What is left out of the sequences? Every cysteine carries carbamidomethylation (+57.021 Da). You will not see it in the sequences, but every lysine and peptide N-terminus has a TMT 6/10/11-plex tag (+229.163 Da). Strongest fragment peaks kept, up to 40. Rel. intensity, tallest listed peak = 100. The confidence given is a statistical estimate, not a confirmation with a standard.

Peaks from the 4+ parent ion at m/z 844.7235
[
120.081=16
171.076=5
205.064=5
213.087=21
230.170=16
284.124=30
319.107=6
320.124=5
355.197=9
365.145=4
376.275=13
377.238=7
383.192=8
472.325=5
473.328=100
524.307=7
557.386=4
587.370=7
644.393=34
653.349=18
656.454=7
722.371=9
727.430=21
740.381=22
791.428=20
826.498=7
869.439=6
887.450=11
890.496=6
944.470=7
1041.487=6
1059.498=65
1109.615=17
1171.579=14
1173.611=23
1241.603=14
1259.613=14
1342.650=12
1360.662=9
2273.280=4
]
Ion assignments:
376.275,y1
2273.280,y17
557.386,b3
656.454,b4
230.170,cleaved tag
Proposed peptide: LTLVCESAPGPITM(+15.99)DLTGDLEALKK
Confidence: about even, 60%

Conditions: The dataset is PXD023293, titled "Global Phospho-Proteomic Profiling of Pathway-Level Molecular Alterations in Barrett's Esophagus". The sample under study is from Homo sapiens. Experimental condition: material: esophageal biopsy; multiplexed: Barrett's esophagus, paired adjacent normal and non-Barrett's control biopsies. Enzymatic digestion was performed using trypsin. Spectra were acquired on Q Exactive HF-X. These are deconvoluted peaks, so an ion of higher charge, the precursor included, can appear at its 1+ m/z.